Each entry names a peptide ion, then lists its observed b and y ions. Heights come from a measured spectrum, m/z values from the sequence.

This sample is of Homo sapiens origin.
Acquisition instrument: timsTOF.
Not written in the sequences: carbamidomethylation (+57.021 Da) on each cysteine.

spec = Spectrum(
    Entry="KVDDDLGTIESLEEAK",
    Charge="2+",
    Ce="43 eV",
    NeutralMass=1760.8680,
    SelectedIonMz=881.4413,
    peaks=[(343.198, 60, "b3"), (347.193, 51, "y3"), (458.225, 20, "b4"), (476.235, 31, "y4"), (573.251, 100, "b5"), (589.319, 73, "y5"), (805.394, 95, "y7"), (844.405, 19, "b8"), (918.478, 22, "y8"), (957.489, 9, "b9"), (1019.526, 29, "y9"), (1076.547, 9, "y10"), (1086.531, 35, "b10"), (1189.631, 25, "y11"), (1544.733, 6, "b14")]
)

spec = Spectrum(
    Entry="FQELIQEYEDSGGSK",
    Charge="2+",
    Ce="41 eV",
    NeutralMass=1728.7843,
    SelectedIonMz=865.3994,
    peaks=[(276.134, 31, "b2"), (405.177, 72, "b3"), (435.220, 100, "y5"), (518.261, 62, "b4"), (550.247, 22, "y6"), (631.345, 43, "b5"), (759.404, 41, "b6"), (842.353, 37, "y8"), (971.395, 24, "y9"), (1099.454, 39, "y10"), (1212.538, 6, "y11")]
)

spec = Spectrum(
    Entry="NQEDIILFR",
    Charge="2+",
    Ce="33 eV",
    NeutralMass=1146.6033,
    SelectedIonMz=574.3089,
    peaks=[(243.109, 3, "b2"), (322.187, 27, "y2"), (372.151, 17, "b3"), (435.271, 82, "y3"), (487.178, 18, "b4"), (548.355, 80, "y4"), (600.262, 14, "b5"), (661.440, 26, "y5"), (776.466, 100, "y6"), (905.509, 56, "y7"), (1033.568, 8, "y8")]
)